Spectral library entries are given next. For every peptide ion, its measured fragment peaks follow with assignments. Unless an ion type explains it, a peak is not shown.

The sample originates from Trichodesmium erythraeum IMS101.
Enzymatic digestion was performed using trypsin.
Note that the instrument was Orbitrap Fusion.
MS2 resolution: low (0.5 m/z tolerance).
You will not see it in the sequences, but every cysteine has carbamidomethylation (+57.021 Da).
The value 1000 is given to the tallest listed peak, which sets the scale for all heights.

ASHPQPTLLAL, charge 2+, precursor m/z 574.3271
* 132.09 / 280 [y1]
* 185.14 / 87 [y2-H2O]
* 203.12 / 356 [y2]
* 278.10 / 32 [b3-H2O]
* 296.13 / 105 [b3]
* 393.16 / 28 [b4]
* 493.26 / 31 [a5]
* 521.21 / 324 [b5]
* 522.18 / 78 [b5 iso1]
* 701.34 / 229 [b7-H2O]
* 719.33 / 181 [b7]
* 720.35 / 72 [b7 iso1]
* 804.42 / 166 [a8]
* 814.37 / 265 [b8-H2O]
* 832.40 / 1000 [b8]
* 833.38 / 423 [b8 iso1]
* 917.49 / 120 [a9]
* 927.41 / 50 [b9-H2O]
* 945.44 / 399 [b9]
* 946.46 / 192 [b9 iso1]
* 988.53 / 31 [a10]
* 1016.47 / 109 [b10]
Confidence in the match: 99%

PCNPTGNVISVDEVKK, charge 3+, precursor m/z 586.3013
* 147.14 / 93 [y1]
* 258.10 / 116 [b2]
* 275.17 / 211 [y2]
* 344.11 / 178 [a3]
* 372.10 / 266 [b3]
* 374.25 / 113 [y3]
* 420.62 / 118 [b8²⁺]
* 469.15 / 140 [b4]
* 485.24 / 112 [y4-H2O]
* 503.32 / 128 [y4]
* 552.22 / 98 [b5-H2O]
* 570.15 / 92 [b5 or b11²⁺]
* 599.22 / 82 [a6]
* 618.35 / 197 [y5]
* 627.19 / 111 [b6]
* 717.40 / 156 [y6]
* 724.26 / 153 [b7-NH3]
* 741.24 / 524 [b7]
* 742.21 / 230 [b7 iso1]
* 804.38 / 1000 [y7]
* 805.37 / 359 [y7 iso1]
* 840.38 / 387 [b8]
* 841.34 / 143 [b8 iso1]
* 917.52 / 332 [y8]
* 918.49 / 230 [y8 iso1]
Confidence in the match: 99%

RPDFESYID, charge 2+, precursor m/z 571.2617
* 134.08 / 71 [y1]
* 136.07 / 627 [imm. Y]
* 247.08 / 80 [y2]
* 254.14 / 114 [b2]
* 369.16 / 129 [b3]
* 516.23 / 106 [b4]
* 645.22 / 154 [b5]
* 704.31 / 92 [a6]
* 714.31 / 537 [b6-H2O]
* 732.29 / 778 [b6]
* 733.27 / 307 [b6 iso1]
* 877.29 / 154 [b7-H2O]
* 895.34 / 1000 [b7]
* 980.42 / 85 [a8]
Confidence in the match: 99%

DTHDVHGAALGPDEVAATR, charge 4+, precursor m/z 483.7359
* 175.14 / 432 [y1]
* 347.18 / 220 [y3]
* 417.12 / 675 [b8²⁺]
* 418.27 / 1000 [y4]
* 419.26 / 276 [y4 iso1]
* 452.68 / 389 [b9²⁺]
* 500.31 / 189 [y5-NH3 or b10-H2O²⁺]
* 509.21 / 221 [b10²⁺]
* 528.76 / 356 [b11-H2O²⁺]
* 537.68 / 396 [b11²⁺]
* 646.38 / 318 [y6]
* 708.37 / 385 [b14²⁺]
* 762.24 / 243 [b7]
* 833.26 / 379 [b8]
* 904.40 / 324 [b9]
* 1017.43 / 233 [b10]
* 1074.45 / 254 [b11]
Confidence in the match: 99%